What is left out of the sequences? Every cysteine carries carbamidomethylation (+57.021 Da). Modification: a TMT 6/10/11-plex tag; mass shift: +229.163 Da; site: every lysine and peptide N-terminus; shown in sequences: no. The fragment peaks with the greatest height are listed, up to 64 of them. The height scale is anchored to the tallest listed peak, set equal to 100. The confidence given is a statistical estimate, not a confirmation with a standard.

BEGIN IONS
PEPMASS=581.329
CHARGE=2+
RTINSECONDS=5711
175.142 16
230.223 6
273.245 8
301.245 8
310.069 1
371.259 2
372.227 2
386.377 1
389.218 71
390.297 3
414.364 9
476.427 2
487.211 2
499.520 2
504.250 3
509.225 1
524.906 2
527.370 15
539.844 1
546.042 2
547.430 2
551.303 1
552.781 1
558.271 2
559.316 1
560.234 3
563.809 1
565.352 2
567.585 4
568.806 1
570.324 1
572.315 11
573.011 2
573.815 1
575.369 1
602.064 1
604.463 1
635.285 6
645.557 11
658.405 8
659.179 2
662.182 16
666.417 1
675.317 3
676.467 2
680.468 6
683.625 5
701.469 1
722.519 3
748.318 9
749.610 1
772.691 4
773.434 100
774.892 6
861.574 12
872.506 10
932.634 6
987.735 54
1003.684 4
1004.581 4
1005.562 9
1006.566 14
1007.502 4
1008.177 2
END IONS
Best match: ALLMDVDR
Estimated probability: 95%
Alternative assignments: none
Modifications: only the fixed ones
Molecular formula: C47[13C]4H89N12[15N]O15S
Matched intensity: 46%
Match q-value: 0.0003
Protein's organism: Paratrimastix pyriformis
Order not shown by the fragments: A1-L3, D7-R8
Peaks accounted for:
389.218: y3
504.250: y4
635.285: y5
527.370: b3
658.405: b4
773.434: b5
872.506: b6
487.211: y4-NH3
572.315: precursor-H2O++

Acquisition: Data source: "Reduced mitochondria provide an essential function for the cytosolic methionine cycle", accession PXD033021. Sample from Paratrimastix pyriformis. Experimental condition: material: cells; tmt channels: differential centrifugation subcellular fractions (LOPIT). The proteins were cleaved with trypsin. MS instrument: Orbitrap Fusion | fragmentation: CID.